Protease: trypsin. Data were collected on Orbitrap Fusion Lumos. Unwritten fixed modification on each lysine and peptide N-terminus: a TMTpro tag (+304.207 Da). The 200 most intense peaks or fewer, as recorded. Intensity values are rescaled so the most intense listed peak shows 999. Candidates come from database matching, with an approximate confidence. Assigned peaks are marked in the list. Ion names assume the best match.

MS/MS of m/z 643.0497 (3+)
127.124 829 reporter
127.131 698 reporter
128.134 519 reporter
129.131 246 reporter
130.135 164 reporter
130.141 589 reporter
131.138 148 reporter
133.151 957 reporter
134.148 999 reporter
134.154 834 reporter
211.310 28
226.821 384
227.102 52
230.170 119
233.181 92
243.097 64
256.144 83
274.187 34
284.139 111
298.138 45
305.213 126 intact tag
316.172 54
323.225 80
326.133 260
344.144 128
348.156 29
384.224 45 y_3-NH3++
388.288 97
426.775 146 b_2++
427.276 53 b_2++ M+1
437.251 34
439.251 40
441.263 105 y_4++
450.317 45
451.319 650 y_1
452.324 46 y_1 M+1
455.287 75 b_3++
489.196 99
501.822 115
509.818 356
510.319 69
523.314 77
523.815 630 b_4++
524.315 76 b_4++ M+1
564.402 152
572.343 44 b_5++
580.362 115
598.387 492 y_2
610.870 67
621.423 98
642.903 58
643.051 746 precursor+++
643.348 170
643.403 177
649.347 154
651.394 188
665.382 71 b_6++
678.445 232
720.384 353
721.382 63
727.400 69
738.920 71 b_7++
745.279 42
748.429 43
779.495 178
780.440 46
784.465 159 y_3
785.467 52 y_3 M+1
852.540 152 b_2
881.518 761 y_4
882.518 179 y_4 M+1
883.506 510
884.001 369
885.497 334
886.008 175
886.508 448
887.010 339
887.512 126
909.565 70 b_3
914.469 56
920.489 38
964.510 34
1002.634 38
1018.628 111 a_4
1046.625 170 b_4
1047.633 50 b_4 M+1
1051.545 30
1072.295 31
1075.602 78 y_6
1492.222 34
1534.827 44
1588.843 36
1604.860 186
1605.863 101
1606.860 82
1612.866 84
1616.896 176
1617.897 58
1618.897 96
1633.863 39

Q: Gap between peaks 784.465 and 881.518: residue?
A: Gap: 97.053 | Match: proline (P) | Residue mass: 97.053

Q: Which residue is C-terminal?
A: Lysine [K].

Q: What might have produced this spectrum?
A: {"KDGHPWFK": "confident"}
Probable second peptide in the scan: NTEAPFSPEAEK, charge 3, m/z 643.35; its peaks: y_2 580.36, b_3 649.35, y_3 651.39, b_4 720.38, y_4 780.44, b_6 964.51